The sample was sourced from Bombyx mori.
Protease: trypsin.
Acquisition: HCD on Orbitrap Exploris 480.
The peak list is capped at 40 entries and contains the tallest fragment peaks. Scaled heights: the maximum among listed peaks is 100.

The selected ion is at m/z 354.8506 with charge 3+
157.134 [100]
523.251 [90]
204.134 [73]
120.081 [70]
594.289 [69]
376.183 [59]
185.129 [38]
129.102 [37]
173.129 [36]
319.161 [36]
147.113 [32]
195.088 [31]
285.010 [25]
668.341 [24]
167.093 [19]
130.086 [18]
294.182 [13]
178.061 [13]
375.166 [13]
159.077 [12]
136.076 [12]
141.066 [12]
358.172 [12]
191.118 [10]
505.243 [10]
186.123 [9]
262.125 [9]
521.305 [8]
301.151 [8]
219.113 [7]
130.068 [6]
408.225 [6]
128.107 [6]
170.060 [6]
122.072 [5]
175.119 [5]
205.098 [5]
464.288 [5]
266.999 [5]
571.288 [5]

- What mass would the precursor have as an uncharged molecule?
  That works out to 1061.530 Da: (m/z − 1.00728) × 3.

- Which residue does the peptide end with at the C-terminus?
  It is lysine (K).

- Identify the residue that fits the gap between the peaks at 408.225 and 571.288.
  They sit 163.063 apart, and that matches tyrosine (Y) (residue mass 163.063).

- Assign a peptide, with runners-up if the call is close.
  SLGHPYNFK [near certain]

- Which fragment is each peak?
  120.081: immonium F
129.102: y(1)-H2O
130.086: y(1)-NH3
136.076: immonium Y
147.113: y(1)
173.129: a(2)
294.182: y(2)
319.161: b(6)-H2O++
375.166: internal PYN
376.183: b(7)-H2O++
408.225: y(3)
571.288: y(4)
668.341: y(5)

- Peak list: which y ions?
  y1, y2, y3, y4 and y5.

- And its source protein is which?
  15-hydroxyprostaglandin dehydrogenase [NAD(+)]-like (101737635, A0A8R2ALI3), residues 185 to 193; it is shared, with other genes numbering 4.

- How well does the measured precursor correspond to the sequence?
  Against the calculated m/z of 354.8504, the error is +0.5 ppm.

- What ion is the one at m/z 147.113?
  That's y(1) at m/z 147.113, in other words the last residue (K), charge 1+.